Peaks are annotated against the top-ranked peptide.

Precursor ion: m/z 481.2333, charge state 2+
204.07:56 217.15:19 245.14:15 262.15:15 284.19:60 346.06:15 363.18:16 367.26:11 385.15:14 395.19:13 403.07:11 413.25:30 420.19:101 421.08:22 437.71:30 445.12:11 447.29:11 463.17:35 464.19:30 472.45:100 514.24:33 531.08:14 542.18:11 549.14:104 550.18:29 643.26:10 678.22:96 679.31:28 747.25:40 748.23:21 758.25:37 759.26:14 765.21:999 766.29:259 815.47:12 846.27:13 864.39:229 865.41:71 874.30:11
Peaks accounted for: 420.19: y4; 549.14: y5; 678.22: y6; 765.21: y7; 864.39: y8; 284.19: b3; 413.25: b4; 747.25: y7-H2O; 514.24: a5; 472.45: precursor-H2O++; 421.08: y4 M+1; 550.18: y5 M+1; 679.31: y6 M+1; 766.29: y7 M+1; 865.41: y8 M+1
Sequence: PVSEEGTSR [99%]
Mods: none; Chemical formula: C38H64N12O17; Monoisotopic mass: 960.4512 Da; Error: +0.8 ppm; Matched intensity: 83%; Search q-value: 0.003; Protein match: Isocitrate dehydrogenase [NADP] (icd, P39126); Precursor neutral mass: 960.452 Da; Order not fixed by the main ion series: G6-R9

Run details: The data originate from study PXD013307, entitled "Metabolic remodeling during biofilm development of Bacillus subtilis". Biological source: Bacillus subtilis subsp. subtilis NCIB 3610 = ATCC 6051 = DSM 10. Sample details: strain: NCIB 3610; material: pellicle biofilm cells; time: 32 h. The proteins had been digested by trypsin. The technique used to fragment the peptides was HCD. The fragment scans are low resolution (about ±0.5 m/z).